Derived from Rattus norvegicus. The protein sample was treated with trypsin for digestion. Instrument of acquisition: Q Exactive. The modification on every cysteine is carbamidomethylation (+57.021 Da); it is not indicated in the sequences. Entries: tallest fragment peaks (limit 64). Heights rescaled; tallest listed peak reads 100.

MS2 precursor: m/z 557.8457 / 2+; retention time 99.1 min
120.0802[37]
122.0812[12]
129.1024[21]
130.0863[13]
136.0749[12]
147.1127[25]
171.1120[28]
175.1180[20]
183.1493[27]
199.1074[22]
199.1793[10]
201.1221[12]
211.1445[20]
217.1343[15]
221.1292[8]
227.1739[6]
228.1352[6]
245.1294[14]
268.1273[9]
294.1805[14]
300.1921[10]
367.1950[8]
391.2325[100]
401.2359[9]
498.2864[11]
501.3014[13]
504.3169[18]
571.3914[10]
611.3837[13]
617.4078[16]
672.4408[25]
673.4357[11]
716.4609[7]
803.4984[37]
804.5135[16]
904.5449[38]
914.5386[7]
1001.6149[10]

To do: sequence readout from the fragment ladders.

Precursor: m/z 557.8457; charge: 2+; neutral mass: 1113.677 Da.

y series | from C-terminus | start H2O + H+ (19.018):
y1 147.1127: +128.0949 = K
y2 294.1805: +147.0678 = F
y3 391.2325: +97.0520 = P
y4 504.3169: +113.0844 = L/I
y5 617.4078: +113.0909 = L/I
y6 716.4609: +99.0531 = V
y7 803.4984: +87.0375 = S
y8 904.5449: +101.0465 = T
y9 1001.6149: +97.0700 = P
MH+ - last y ion: 113.07 = L/I

b-ion ladder, read starting at the N-terminus, from a single proton (1.007):
b2 211.1445: +210.1372 = a gap that may be L/I + P (this step gives no order)
b? 498.2864: +287.1419 = a gap that may be M + R, or T + W (this step gives no order)
b? 611.3837: +113.0973 = L/I

The matched peptide reads LPTSVLLPFK and has a calculated mass of 1113.680 Da. The steps do not tell L from I, so the letters chosen there are not shown by the ladders.

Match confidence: 99%
Fragment ions: y(1) (147.1127), y(2) (294.1805), y(3) (391.2325), y(4) (504.3169), y(5) (617.4078), y(6) (716.4609), y(7) (803.4984), y(8) (904.5449), y(9) (1001.6149), y(9)^2 (501.3014), b(2) (211.1445), b(5) (498.2864), b(6) (611.3837), y(1)-H2O (129.1024), y(1)-NH3 (130.0863), a(2) (183.1493), int PT-CO (171.1120), int PT (199.1074), int LL-CO (199.1793), int PF-CO (217.1343), int LL (227.1739), int PF (245.1294), int SVL (300.1921), int TSVL (401.2359), imm(F) (120.0802)